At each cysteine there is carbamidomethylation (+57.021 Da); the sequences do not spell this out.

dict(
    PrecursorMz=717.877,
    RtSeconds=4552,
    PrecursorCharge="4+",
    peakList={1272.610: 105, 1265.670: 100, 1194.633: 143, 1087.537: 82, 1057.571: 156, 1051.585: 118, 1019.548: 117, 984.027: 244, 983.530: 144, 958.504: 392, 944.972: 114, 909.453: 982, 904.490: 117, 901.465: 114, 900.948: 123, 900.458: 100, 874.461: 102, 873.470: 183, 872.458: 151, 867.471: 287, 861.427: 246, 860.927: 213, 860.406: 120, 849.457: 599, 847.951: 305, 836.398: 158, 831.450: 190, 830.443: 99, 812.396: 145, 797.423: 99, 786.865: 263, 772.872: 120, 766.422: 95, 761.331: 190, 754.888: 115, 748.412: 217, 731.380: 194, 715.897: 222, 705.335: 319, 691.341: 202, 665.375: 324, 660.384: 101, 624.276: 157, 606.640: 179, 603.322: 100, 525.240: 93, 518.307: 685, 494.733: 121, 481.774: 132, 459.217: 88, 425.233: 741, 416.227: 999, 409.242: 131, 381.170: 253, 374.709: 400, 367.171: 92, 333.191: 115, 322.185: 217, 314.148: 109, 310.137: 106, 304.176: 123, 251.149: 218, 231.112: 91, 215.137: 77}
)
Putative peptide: HLAPVFTTLAPPDGWAHVGAVGAGHYVK
Probability: 99%
Modifications: none; Bond coverage: 19 of 27; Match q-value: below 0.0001; Species: Nitrospira moscoviensis; Order taken from the database: H1-L2, P4-V5, G14-W15, G19-A20, G22-A23, G24-H25, Y26-K28
Fragment assignments: 215.137: internal TL, 251.149: b2, 304.176: b3-H2O, 310.137: internal PPD, 322.185: b3, 333.191: b6++, 374.709: b7-H2O++, 409.242: y3, 425.233: b8-H2O++, 481.774: b9-H2O++, 518.307: b5, 603.322: y5, 606.640: y18+++, 624.276: internal PPDGWA, 665.375: b6, 731.380: y7, 748.412: b7-H2O, 754.888: y15++, 766.422: b7, 812.396: y16++, 830.443: y8, 849.457: b8-H2O, 860.927: y17++, 861.427: y17++ isotope, 867.471: b8, 900.948: y18-NH3++, 909.453: y18++, 944.972: y19++, 958.504: y10, 1051.585: b10, 1057.571: y11, 1194.633: y12, 1265.670: y13

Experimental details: In terms of species, the sample is from Nitrospira moscoviensis. Sample conditions: run type: fraction series; strain: M-1; genome: NZ_CP011801.1; material: cells; medium: NOB mineral salts medium with nitrite; setting: membrane bioreactor, steady state; extract: soluble protein fraction, high pH reversed-phase fractionated; fraction: high pH fraction 8. The sample was digested using trypsin. Data acquired on Q Exactive.